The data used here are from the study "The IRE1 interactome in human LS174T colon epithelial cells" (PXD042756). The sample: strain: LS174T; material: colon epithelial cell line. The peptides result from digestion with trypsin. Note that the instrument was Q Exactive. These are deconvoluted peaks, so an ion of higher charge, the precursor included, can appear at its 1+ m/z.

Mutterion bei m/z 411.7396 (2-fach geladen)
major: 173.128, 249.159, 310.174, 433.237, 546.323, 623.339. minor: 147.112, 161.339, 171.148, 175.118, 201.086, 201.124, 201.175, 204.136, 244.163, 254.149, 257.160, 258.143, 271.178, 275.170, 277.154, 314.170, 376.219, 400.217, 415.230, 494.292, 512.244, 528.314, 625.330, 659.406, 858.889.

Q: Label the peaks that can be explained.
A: 546.323 is y5; 249.159 is a2; 433.237 is y4; 528.314 is y5-H2O; 147.112 is y1; 258.143 is y2-NH3; 277.154 is b2; 257.160 is y2-H2O; 275.170 is y2; 659.406 is y6; 376.219 is y3; 400.217 is int(LGTQ); 415.230 is y4-H2O

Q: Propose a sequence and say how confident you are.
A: YILGTQK - high

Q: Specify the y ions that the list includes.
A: y1, y2, y3, y4, y5 and y6.

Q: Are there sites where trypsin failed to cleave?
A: No missed sites.